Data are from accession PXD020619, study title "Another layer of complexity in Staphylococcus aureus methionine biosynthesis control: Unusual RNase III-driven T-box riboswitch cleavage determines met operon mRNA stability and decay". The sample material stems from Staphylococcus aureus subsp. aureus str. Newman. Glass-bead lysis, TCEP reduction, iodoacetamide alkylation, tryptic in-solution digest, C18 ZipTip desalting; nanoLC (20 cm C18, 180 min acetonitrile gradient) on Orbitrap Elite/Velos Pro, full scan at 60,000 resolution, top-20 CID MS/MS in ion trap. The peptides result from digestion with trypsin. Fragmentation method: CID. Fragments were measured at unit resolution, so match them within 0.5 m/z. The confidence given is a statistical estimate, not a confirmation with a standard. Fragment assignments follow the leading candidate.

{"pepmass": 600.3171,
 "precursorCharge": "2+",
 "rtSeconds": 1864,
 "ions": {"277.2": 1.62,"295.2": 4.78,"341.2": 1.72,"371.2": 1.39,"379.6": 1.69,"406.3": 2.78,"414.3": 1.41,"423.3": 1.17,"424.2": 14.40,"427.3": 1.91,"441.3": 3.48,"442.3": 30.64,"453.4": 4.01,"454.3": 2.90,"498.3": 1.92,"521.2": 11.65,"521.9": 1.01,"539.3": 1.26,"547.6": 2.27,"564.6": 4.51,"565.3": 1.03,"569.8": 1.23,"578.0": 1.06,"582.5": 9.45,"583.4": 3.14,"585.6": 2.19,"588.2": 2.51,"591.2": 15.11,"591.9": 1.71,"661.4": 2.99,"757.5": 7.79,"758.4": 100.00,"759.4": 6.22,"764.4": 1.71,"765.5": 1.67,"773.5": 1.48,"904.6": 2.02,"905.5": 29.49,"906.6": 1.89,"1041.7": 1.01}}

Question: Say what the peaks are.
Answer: [(295.2, "b3"), (424.2, "b4-H2O"), (427.3, "y4"), (442.3, "b4"), (453.4, "y8++"), (521.2, "y9++ or b5-H2O"), (539.3, "b5"), (591.2, "p-H2O++"), (661.4, "y6"), (758.4, "y7"), (759.4, "y7 M+1"), (773.5, "b7"), (905.5, "y8"), (906.6, "y8 M+1")]

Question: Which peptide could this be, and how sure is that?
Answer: ASK[+8.0142]FPYAANGR[+10.0083] - 99%

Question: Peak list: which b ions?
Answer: b3, b4, b5 and b7.

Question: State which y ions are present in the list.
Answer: y4, y6, y7 and y8.